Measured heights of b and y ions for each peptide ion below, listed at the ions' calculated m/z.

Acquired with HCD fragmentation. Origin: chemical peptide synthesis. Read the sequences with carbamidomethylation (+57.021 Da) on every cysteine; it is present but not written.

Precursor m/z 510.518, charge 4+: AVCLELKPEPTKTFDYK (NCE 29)
147.113 10 y1
171.113 25 b2
310.176 89 y2
331.143 7 b3
401.211 1 y6 2+
409.208 2 y10 3+
425.203 2 y3
489.601 2 y12 3+
489.934 2 b13 3+
500.261 18 y8 2+
532.615 3 y13 3+
570.310 14 y14 3+
572.271 4 y4
573.270 3 b5
613.309 20 y10 2+
623.654 100 y15 3+
656.676 10 y16 3+
673.319 11 y5
677.356 9 y11 2+
733.898 9 y12 2+
734.397 9 b13 2+
798.419 25 y13 2+
801.414 5 y6
854.961 9 y14 2+
902.462 2 y7
934.977 2 y15 2+
999.515 8 y8
1225.610 8 y10

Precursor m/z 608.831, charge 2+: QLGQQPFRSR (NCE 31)
175.119 100 y1
242.150 39 b2
262.151 28 y2
299.171 43 b3
427.230 39 b4
488.260 35 y8 2+
544.802 41 y9 2+
555.289 13 b5
662.373 59 y5
955.511 13 b8
975.512 39 y8
1042.543 26 b9

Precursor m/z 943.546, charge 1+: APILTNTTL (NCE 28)
169.097 28 b2
233.150 7 y2
282.181 100 b3
334.197 10 y3
395.265 94 b4
448.240 9 y4
496.313 94 b5
549.288 29 y5
610.356 59 b6
662.372 38 y6
711.404 72 b7
775.456 3 y7
812.451 30 b8
872.509 19 y8

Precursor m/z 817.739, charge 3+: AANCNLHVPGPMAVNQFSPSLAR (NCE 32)
143.081 7 b2
175.119 23 y1
246.156 9 y2
257.124 3 b3
272.166 13 y5 2+
359.240 4 y3
446.272 4 y4
517.745 11 b10 2+
543.325 66 y5
566.272 17 b11 2+
630.357 90 y6
631.792 14 b12 2+
644.282 7 b6
667.311 18 b13 2+
777.425 100 y7
781.341 24 b7
786.404 6 y15 2+
837.896 4 b16 2+
880.409 57 b8
904.467 3 y17 2+
905.484 42 y8
1019.527 88 y9
1034.484 27 b10
1118.595 21 y10
1189.632 10 y11
1262.577 5 b12
1333.614 6 b13
1432.682 4 b14
1546.725 4 b15
1571.800 5 y15

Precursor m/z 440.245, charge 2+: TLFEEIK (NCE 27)
147.113 6 y1
215.139 35 b2
260.197 18 y2
333.179 4 y5 2+
362.207 1 b3
389.239 7 y3
389.721 3 y6 2+
491.250 4 b4
518.282 11 y4
665.350 100 y5
778.435 6 y6

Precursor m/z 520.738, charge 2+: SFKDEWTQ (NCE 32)
147.076 100 y1
235.108 9 b2
248.124 43 y2
478.230 16 b4
607.272 17 b5
793.352 20 b6
806.368 30 y6
894.399 10 b7

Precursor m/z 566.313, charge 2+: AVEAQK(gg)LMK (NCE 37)
147.113 76 y1
171.113 96 b2
278.153 39 y2
300.155 22 b3
371.193 10 b4
391.237 28 y3
633.375 53 y4
761.434 25 y5
832.471 79 y6
961.514 100 y7

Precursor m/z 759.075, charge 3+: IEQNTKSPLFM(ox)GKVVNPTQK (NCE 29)
147.113 75 y1
243.134 75 b2
275.171 38 y2
371.193 50 b3
473.272 75 y4
485.788 12 y9 2+
559.305 38 y10 2+
586.283 25 b5
587.315 50 y5
632.840 25 y11 2+
686.383 63 y6
737.908 50 y13 2+
781.424 88 y14 2+
785.452 100 y7
795.421 25 b14 2+
801.410 25 b7
844.956 12 b15 2+
845.471 88 y15 2+
895.995 38 y16 2+
901.977 25 b16 2+
953.017 63 y17 2+
970.568 38 y9
1001.027 25 b18 2+
1011.547 25 b9
1017.046 50 y18 2+
1081.567 25 y19 2+
1117.603 25 y10
1158.615 12 b10
1474.809 12 y13

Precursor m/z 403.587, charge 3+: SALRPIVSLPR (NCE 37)
136.589 2 y2 2+
159.076 22 b2
175.119 39 y1
214.634 9 b4 2+
263.161 20 b5 2+
272.172 54 y2
369.237 2 b7 2+
385.256 12 y3
391.250 4 y7 2+
428.262 40 b4
469.301 11 y8 2+
472.288 100 y4
525.314 9 b5
525.843 42 y9 2+
561.361 18 y10 2+
571.356 34 y5
638.398 33 b6
684.440 8 y6
737.467 6 b7
781.493 51 y7
824.499 2 b8

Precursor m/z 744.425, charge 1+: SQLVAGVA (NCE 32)
216.098 80 b2
317.182 4 y4
329.182 100 b3
428.250 22 b4
499.287 7 b5
556.309 16 b6
655.377 7 b7

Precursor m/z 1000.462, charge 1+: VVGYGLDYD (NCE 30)
199.144 69 b2
256.166 100 b3
297.108 87 y2
412.135 17 y3
419.229 9 b4
476.250 18 b5
525.219 12 y4
582.241 14 y5
704.361 21 b7
745.304 14 y6
802.325 19 y7
901.394 10 y8

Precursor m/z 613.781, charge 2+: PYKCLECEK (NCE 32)
147.113 13 y1
261.123 33 b2
276.155 6 y2
389.218 10 b3
436.186 29 y3
476.207 1 b7 2+
483.723 36 y7 2+
540.728 2 b8 2+
549.249 8 b4
565.254 47 y8 2+
662.333 3 b5
678.313 26 y5
791.376 7 b6
838.343 100 y6
951.406 3 b7
966.438 92 y7
1080.449 6 b8
1129.502 40 y8

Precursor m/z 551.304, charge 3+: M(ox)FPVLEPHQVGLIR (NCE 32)
175.119 10 y1
288.203 3 y2
295.111 19 b2
392.164 2 b3
401.287 2 y3
411.751 22 y7 2+
458.309 19 y4
460.277 75 y8 2+
491.232 1 b4
524.799 5 y9 2+
557.377 22 y5
581.341 23 y10 2+
630.875 13 y11 2+
679.401 55 y12 2+
685.436 32 y6
752.935 2 y13 2+
822.494 10 y7
919.547 100 y8
1048.590 19 y9
1161.674 19 y10
1260.742 3 y11

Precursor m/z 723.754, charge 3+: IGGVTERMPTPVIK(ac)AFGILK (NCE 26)
147.113 8 y1
171.113 13 b2
187.144 15 y3 2+
228.134 16 b3
260.197 3 y2
327.203 4 b4
409.760 4 y7 2+
422.721 2 b8 2+
430.302 4 y4
466.302 17 y8 2+
521.771 16 b10 2+
564.363 70 y10 2+
570.298 8 b11 2+
577.371 10 y5
619.832 21 b12 2+
648.408 27 y6
676.374 4 b13 2+
761.427 4 b14 2+
796.945 3 b15 2+
806.984 4 y14 2+
818.513 35 y7
844.435 11 b8
871.505 14 y15 2+
898.990 2 b17 2+
922.029 96 y16 2+
931.598 51 y8
971.563 10 y17 2+
1000.074 40 y18 2+
1028.585 100 y19 2+
1030.666 11 y9
1042.535 52 b10
1127.719 41 y10
1238.656 13 b12